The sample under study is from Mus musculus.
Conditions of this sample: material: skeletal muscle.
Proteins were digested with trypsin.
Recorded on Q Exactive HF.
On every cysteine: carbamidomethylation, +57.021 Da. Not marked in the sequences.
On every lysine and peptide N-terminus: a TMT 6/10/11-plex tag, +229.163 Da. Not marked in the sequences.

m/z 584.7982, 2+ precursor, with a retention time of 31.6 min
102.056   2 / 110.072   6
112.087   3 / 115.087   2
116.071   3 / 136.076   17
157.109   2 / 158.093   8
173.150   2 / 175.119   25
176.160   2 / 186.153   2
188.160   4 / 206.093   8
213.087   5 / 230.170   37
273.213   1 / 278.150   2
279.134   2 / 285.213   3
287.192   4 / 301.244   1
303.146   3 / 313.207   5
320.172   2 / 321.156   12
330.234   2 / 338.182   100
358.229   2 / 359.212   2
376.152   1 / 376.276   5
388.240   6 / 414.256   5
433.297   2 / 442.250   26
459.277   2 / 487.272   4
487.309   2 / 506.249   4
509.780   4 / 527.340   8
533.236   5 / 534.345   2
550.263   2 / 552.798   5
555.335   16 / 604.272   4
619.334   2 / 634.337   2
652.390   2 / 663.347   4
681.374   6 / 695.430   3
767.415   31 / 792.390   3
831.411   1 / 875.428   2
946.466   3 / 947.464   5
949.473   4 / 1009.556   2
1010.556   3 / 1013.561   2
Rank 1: M[Oxidation]ELPDYR (very strong)
Modified residues: oxidation on M1
Monoisotopic mass: 1167.5797 Da
Precursor error: +1.8 ppm
Matched intensity: 70%
Backbone bonds with an ion: 5 of 6
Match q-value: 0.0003
Taxon: Mus musculus
Observed mass: 1167.582 Da
Residues whose order the peaks leave open: P4-D5
Annotation: [(175.119, "y(1)"), (338.182, "y(2)"), (550.263, "y(4)"), (663.347, "y(5)"), (792.390, "y(6)"), (506.249, "b(2)"), (619.334, "b(3)"), (831.411, "b(5)"), (157.109, "y(1)-H2O"), (158.093, "y(1)-NH3"), (320.172, "y(2)-H2O"), (321.156, "y(2)-NH3"), (533.236, "y(4)-NH3"), (442.250, "b(2)-CH4SO"), (555.335, "b(3)-CH4SO"), (652.390, "b(4)-CH4SO"), (767.415, "b(5)-CH4SO"), (552.798, "precursor-CH4SO 2+"), (213.087, "internal PD"), (376.152, "internal PDY"), (102.056, "E immonium"), (112.087, "R-NH3 immonium"), (136.076, "Y immonium"), (230.170, "intact tag")]